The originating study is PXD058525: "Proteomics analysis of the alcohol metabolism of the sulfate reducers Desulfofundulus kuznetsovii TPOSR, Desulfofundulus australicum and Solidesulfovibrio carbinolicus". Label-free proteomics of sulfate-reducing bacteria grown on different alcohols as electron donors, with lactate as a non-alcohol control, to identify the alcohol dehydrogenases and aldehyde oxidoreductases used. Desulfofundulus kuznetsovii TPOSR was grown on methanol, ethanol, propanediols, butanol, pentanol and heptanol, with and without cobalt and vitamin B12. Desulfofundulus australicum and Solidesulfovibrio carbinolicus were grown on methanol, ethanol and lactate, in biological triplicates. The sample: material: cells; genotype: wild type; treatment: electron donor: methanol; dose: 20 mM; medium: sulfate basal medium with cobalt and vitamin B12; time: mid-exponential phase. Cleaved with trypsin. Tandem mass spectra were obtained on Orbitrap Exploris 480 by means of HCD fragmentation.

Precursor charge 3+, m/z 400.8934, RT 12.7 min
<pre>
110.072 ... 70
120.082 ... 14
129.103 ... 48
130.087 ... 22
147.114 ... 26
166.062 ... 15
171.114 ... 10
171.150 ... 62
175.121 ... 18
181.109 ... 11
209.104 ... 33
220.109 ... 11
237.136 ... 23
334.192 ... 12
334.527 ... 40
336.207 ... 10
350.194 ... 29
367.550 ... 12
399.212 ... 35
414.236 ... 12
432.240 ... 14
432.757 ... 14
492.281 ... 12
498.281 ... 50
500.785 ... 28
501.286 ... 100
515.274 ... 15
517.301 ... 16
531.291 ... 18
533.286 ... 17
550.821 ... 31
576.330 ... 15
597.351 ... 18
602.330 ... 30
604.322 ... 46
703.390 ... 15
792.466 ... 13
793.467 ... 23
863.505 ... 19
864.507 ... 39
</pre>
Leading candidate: RAGFTAVVSHR
Reliability: 99%
Could also be: none found
Modified residues: none; Calculated mass: 1199.6523 Da; Mass error: +5.0 ppm; Bond coverage: 6 of 10; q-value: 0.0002
Peak assignments:
110.072: immonium H
120.082: immonium F
175.121: y_1+
399.212: y_3+
432.240: b_4+
498.281: y_4+
515.274: b_5-H2O+
533.286: b_5+
576.330: a_6+
597.351: y_5+
604.322: b_6+
703.390: b_7+
Apparently also in the isolation window: VVHAFKEQLK, charge 3, m/z 400.24; its peaks: y_1+ 147.114, b_3+ 336.207, y_4+ 517.301, y_6+ 792.466, y_7+ 863.505